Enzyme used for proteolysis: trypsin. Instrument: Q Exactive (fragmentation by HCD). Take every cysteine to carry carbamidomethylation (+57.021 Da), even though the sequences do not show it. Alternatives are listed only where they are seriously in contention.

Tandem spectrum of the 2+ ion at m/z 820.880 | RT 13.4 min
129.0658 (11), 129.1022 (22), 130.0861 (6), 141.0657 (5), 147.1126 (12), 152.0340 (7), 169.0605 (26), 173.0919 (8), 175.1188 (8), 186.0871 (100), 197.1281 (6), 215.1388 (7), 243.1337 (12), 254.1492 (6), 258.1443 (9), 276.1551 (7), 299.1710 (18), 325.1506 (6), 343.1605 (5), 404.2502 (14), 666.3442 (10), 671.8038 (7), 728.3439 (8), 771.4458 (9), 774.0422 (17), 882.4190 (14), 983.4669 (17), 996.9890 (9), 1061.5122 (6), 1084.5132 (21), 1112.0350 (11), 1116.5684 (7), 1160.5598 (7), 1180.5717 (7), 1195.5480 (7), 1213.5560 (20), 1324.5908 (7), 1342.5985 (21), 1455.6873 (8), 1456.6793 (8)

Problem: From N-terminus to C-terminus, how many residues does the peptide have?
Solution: 14 amino acid residues.

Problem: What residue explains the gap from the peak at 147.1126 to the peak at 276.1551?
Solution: Gap: 129.0425 | Match: glutamate (E) | Residue mass: 129.0426

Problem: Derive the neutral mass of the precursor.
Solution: 1639.745 Da [(m/z − 1.00728) × 2].

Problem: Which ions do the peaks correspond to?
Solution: 147.1126: y1 +K, 276.1551: y2 +E, 404.2502: y3 +K, 666.3442: y5 +FD, 882.4190: y7 +SE, 983.4669: y8 +T, 1084.5132: y9 +T, 1213.5560: y10 +E, 1342.5985: y11 +E, 671.8038: y11 2+, 1455.6873: y12 +I, 728.3439: y12 2+, 186.0871: b2 +GQ, 299.1710: b3 +I, 129.1022: y1-H2O, 130.0861: y1-NH3, 258.1443: y2-H2O, 1195.5480: y10-H2O, 1324.5908: y11-H2O, 169.0605: b2-NH3, 215.1388: int(IE-CO), 243.1337: int(IE), 1456.6793: y12 isotope

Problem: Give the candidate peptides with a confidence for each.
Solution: GQIEETTSEFDKEK
Confidence: 90%

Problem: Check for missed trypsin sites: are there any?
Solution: After K12; 1 in total.

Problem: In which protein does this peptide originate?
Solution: Chaperonin GroEL (groL, A0A173UY06, Roseburia intestinalis), residues 349 to 362.

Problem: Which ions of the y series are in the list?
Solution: y1, y2, y3, y5, y7, y8, y9, y10, y11 and y12.

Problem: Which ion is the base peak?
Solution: m/z 186.0871 represents b2, namely the first 2 residues (GQ), charge 1+.